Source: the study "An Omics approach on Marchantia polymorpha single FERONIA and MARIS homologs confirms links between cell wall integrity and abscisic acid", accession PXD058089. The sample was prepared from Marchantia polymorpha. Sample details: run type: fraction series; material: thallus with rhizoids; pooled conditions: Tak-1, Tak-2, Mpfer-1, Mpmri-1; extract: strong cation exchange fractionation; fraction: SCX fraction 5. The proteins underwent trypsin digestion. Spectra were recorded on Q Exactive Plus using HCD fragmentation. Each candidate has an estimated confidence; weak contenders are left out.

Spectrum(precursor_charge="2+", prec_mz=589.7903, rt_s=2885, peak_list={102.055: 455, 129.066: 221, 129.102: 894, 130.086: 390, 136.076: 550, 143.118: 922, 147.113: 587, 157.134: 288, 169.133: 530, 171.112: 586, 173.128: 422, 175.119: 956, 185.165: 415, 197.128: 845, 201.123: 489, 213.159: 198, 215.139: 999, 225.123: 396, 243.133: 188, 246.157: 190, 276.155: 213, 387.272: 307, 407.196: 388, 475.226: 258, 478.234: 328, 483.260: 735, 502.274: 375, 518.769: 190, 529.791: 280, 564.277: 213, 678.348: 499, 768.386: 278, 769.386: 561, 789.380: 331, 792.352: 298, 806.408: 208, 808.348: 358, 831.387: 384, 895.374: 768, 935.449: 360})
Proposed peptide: GLLSDEVM[Oxidation]GNK
Estimated confidence: 0.95
Precursor mass error: +1.0 ppm | Share of listed intensity explained: 31% | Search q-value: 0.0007 | Measured neutral mass: 1177.566 Da | Stretches of unproven order: G1-L2, D5-E6, V7-N10
Fragment annotation: 147.113 -> y1, 564.277 -> y5, 808.348 -> y7, 895.374 -> y8, 171.112 -> b2, 129.102 -> y1-H2O, 130.086 -> y1-NH3, 831.387 -> y8-CH4SO, 143.118 -> a2, 102.055 -> imm(E)
Probable second peptide in the scan: ELEQSLAMEK/2 at m/z 589.29, with 243.133 -> b2, 276.155 -> y2, 407.196 -> y3, 478.234 -> y4, 678.348 -> y6, 806.408 -> y7, 935.449 -> y8